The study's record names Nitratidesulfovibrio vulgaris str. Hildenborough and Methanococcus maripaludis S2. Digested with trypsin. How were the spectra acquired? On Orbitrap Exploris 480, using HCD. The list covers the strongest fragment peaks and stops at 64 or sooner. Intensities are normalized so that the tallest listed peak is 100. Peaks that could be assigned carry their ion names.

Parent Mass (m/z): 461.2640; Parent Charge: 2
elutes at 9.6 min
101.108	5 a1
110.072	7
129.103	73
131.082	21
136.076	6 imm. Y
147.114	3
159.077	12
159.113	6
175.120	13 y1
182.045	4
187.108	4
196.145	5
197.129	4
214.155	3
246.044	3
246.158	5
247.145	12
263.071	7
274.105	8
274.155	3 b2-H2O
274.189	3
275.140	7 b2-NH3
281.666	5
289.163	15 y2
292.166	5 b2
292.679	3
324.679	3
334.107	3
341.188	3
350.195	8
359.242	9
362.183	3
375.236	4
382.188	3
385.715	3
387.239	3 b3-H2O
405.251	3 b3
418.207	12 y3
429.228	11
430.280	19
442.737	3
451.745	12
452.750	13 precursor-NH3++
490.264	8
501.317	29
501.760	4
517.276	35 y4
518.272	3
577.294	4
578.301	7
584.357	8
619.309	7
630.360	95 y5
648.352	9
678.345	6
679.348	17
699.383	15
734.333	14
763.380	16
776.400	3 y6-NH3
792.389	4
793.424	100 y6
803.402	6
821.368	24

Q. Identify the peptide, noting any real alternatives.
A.
1. KYLVENR, 0.99
Probable second peptide in the scan: SADM[+15.9949]AALAR, charge 2, m/z 461.23; its peaks: 159.077 b2, 246.158 y2, 274.105 b3, 359.242 y3, 430.280 y4, 501.317 y5, 648.352 y6, 763.380 y7